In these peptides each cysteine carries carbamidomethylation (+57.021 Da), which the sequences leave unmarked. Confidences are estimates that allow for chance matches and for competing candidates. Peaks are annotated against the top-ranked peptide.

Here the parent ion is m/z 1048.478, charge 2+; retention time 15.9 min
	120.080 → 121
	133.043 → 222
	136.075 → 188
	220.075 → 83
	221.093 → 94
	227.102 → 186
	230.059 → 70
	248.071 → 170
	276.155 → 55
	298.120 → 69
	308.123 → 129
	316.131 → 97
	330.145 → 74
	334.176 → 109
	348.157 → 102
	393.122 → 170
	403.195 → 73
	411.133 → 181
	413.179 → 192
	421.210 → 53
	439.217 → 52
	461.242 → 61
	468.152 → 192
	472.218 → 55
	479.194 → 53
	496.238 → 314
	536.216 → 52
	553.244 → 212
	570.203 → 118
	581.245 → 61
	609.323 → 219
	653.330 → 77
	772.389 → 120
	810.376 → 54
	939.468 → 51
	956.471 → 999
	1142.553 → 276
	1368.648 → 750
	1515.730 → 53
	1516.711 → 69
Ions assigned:
  276.16 y2
  439.22 y3
  496.24 y4
  609.32 y5
  772.39 y6
  956.47 y8
  1142.55 y9
  1368.65 y11
  1515.73 y12
  248.07 b2
  411.13 b3
  468.15 b4
  581.25 b5
  421.21 y3-18
  230.06 b2-18
  393.12 b3-18
  133.04 a1
  220.08 a2
  553.24 a5
  221.09 int(YG)
  227.10 int(PE)
  298.12 int(EW-18)
  308.12 int(SYG)
  316.13 int(EW)
  330.15 int(PSY-18)
  334.18 int(YGL)
  348.16 int(PSY)
  413.18 int(PEW)
  461.24 int(PSYL)
  120.08 imm. F
  136.08 imm. Y
Best hit: CSYGLFPEWPSYLGYEK
Estimated confidence: 0.99
Chemical formula: C100H134N20O28S
Calculated monoisotopic mass: 2094.9397 Da
Matched intensity: 90%
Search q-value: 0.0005

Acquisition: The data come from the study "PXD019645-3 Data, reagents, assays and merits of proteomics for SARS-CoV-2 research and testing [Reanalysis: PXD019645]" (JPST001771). Recorded for this sample: material: cells. Protein cleavage by trypsin. Measurements were performed with Orbitrap Fusion Lumos as the instrument.